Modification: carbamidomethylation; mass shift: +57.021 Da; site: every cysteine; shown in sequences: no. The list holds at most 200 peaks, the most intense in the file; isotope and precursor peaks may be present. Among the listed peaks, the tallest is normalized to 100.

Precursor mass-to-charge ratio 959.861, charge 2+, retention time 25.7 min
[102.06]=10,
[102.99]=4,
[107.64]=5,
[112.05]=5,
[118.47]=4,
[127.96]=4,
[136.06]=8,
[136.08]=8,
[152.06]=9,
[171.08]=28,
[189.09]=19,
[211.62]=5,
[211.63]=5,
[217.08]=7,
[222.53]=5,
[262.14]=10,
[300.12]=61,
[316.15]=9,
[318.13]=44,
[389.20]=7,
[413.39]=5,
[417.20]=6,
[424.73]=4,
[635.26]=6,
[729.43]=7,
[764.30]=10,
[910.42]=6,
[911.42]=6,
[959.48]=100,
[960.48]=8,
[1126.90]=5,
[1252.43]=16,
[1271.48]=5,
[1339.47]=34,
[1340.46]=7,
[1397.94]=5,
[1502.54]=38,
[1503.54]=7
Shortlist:
1. TSEVYSDDEEEEEDDK (99%)
Mods: none; Share of listed intensity explained: 60%; Cleavages seen: 8 of 15; Source protein: RNA polymerase-associated protein RTF1 homolog (RTF1, Q92541); Residues whose order the peaks leave open: T1-S2, D7-E10, E12-D14, D15-K16
Peak identities: imm. E 102.06; imm. Y 136.08; b2-H2O 171.08; b2 189.09; int SE 217.08; y2 262.14; b3-H2O 300.12; int SEV 316.15; b3 318.13; a4 389.20; b4 417.20; y5 635.26; y6 764.30; y10 1252.43; y11 1339.47; y12 1502.54; y12 isotope 1503.54

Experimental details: Sampled organism(s): Homo sapiens. Sample details: material: T lymphocyte nuclei; extract: TiO2 phosphopeptide enrichment; silac mix: resting vs IL-2 stimulated 5 min. The proteins had been digested by trypsin. Fragmentation: HCD.